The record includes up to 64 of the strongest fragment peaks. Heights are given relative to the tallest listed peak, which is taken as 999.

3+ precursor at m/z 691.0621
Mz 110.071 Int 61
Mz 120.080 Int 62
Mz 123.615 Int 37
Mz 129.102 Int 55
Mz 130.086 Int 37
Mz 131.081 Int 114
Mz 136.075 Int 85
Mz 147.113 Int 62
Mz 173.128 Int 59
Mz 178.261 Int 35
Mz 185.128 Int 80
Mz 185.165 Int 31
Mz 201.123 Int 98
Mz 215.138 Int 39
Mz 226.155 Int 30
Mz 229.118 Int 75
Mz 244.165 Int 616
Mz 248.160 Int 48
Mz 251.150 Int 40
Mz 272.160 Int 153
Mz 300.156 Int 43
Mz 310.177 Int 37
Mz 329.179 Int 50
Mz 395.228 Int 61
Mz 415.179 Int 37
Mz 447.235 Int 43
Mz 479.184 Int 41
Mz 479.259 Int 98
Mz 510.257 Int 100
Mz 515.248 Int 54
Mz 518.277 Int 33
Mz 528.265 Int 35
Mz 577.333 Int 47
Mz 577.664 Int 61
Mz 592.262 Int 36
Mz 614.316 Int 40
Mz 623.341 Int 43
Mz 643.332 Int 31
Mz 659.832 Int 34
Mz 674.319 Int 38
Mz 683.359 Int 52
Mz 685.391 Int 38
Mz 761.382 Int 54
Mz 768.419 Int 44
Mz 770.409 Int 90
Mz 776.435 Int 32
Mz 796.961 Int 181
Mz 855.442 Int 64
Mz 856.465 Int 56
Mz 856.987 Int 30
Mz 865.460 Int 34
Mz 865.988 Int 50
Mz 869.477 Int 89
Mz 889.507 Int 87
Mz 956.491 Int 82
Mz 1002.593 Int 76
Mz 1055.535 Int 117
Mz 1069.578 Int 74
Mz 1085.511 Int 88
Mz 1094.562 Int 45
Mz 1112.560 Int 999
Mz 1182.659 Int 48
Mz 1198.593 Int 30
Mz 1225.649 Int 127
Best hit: DLIHPSILLLTSHLAHYK (prob. 0.99)
Modifications: none
Elemental formula: C97H155N25O25
Theoretical neutral mass: 2070.1626 Da
Intensity explained: 29%
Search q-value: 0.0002
Neutral mass: 2070.164 Da
Order taken from the database: D1-L2, P5-I7, H13-L14
Annotation:
147.113 → y1
310.177 → y2
447.235 → y3
518.277 → y4
768.419 → y6
855.442 → y7
956.491 → y8
1069.578 → y9
1182.659 → y10
796.961 → y14++
577.333 → y15+++
229.118 → b2
479.259 → b4
776.435 → b7
889.507 → b8
1002.593 → b9
129.102 → y1-H2O
130.086 → y1-NH3
856.987 → y15-NH3++
201.123 → a2
685.391 → prec-NH3+++
110.071 → H immonium
136.075 → Y immonium
577.664 → y15+++ isotope

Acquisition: Conditions of this sample: organism: Saccharomyces cerevisiae. The digest was prepared with trypsin. Fragmented by HCD.